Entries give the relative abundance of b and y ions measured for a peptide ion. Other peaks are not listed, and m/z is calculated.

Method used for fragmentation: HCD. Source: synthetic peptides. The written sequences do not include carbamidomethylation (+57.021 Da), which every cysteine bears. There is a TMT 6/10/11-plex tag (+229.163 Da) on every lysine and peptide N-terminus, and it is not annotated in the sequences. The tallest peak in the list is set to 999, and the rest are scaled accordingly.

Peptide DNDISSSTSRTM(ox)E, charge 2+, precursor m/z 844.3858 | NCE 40
148.060 20 y_1
295.096 40 y_2
345.197 519 b_1
396.144 30 y_3
459.240 90 b_2
574.267 999 b_3
646.818 150 b_10++
687.351 220 b_4
697.341 80 b_11++
774.383 140 b_5
861.415 110 b_6
948.447 100 b_7
1001.420 30 y_9
1049.495 30 b_8
1114.505 40 y_10
1136.527 60 b_9

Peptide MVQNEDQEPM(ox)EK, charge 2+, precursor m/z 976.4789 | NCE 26
361.211 330 b_1
376.276 390 y_1
460.279 410 b_2
505.318 110 y_2
588.338 270 b_3
702.381 150 b_4
749.406 929 y_4
831.423 260 b_5
878.449 160 y_5
946.450 929 b_6
1006.508 490 y_6
1074.509 260 b_7
1121.535 140 y_7
1203.551 999 b_8
1250.577 110 y_8
1300.604 100 b_9
1364.620 140 y_9
1447.640 50 b_10
1492.679 190 y_10
1591.747 130 y_11

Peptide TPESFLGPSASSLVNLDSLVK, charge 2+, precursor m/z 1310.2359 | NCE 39
331.218 909 b_1
376.276 999 y_1
475.344 460 y_2
557.313 310 b_3
588.428 160 y_3
644.345 450 b_4
675.460 909 y_4
790.487 210 y_5
791.414 539 b_5
903.571 160 y_6
904.498 500 b_6
961.519 360 b_7
1017.614 260 y_7
1116.683 110 y_8
1145.604 90 b_9
1216.641 60 b_10
1229.767 60 y_9
1303.673 40 b_11
1316.799 60 y_10
1390.705 60 b_12
1403.831 60 y_11
1474.868 30 y_12
1503.789 20 b_13
1602.858 40 b_14
1658.953 50 y_14
1715.974 70 y_15